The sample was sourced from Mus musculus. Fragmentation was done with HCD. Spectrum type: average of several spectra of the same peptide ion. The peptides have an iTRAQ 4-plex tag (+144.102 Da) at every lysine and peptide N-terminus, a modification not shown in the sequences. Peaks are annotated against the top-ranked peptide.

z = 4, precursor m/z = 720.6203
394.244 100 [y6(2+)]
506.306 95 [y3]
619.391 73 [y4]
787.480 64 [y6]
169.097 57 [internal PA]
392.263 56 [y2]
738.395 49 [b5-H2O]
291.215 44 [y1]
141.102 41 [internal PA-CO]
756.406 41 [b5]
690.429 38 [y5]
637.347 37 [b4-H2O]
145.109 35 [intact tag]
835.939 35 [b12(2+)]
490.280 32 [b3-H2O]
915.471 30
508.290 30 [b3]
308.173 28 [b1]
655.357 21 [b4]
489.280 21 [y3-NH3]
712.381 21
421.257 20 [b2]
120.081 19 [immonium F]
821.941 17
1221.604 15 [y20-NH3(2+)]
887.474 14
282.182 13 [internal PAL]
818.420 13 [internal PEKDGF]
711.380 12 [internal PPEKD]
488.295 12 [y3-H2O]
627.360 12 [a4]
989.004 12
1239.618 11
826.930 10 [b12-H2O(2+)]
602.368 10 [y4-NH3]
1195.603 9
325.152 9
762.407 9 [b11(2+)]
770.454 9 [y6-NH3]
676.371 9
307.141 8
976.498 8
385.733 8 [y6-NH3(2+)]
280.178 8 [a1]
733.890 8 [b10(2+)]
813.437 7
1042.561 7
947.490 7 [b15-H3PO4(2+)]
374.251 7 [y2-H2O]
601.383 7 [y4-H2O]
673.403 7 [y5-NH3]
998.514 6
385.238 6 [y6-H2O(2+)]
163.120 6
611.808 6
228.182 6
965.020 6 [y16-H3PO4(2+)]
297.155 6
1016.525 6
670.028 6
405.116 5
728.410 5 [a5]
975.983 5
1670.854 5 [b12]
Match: YLSFTPPEKDGFPS[+79.9663]GTPALNTK
Confidence in the match: medium, 65%
Next best: YLSFTPPEKDGFPSGT[+79.9663]PALNTK - very low, 35%
Same sequence; the site is what is uncertain.
Protein: Serine/threonine-protein kinase PAK 2 (Pak2, Q8CIN4)
Location: 139-160
Protein's organism: Mus musculus